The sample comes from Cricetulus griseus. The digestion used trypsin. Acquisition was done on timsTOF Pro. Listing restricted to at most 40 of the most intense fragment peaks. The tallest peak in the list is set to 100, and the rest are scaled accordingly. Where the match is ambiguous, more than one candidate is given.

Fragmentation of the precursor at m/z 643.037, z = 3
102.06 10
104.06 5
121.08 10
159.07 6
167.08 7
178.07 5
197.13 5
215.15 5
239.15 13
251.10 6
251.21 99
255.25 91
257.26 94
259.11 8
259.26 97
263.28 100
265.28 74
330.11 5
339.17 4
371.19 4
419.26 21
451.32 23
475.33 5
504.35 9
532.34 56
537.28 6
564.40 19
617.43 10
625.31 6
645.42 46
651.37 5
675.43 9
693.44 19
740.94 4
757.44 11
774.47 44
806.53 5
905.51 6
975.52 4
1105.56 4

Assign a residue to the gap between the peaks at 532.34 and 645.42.
The spacing comes out at 113.08. That corresponds to leucine or isoleucine (L/I), residue mass 113.08.

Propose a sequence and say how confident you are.
#1 (+304.21)-NLIEMSELEIK(+304.21) [confident]

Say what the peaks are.
* 451.32 = y1+
* 564.40 = y2+
* 693.44 = y3+
* 806.53 = y4+
* 419.26 = b1+
* 532.34 = b2+
* 645.42 = b3+
* 774.47 = b4+
* 905.51 = b5+
* 675.43 = y3-H2O+
* 757.44 = b4-NH3+
* 504.35 = a2+
* 102.06 = imm. E

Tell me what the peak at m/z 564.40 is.
m/z 564.40 is y2+: the last 2 residues (IK), charge 1+.

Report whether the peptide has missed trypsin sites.
No site was missed.

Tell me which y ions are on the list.
y1, y2, y3 and y4.